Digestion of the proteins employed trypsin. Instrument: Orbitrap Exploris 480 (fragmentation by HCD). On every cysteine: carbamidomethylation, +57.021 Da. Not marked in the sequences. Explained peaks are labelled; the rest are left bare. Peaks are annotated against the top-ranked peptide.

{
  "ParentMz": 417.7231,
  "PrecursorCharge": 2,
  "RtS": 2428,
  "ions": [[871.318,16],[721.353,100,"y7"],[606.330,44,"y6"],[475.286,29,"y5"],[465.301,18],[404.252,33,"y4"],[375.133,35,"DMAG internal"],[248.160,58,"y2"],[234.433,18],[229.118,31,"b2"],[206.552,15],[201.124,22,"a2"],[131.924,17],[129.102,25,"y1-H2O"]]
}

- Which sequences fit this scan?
  IDMAGVTK
Chance of being right: 99%
Other contenders: none close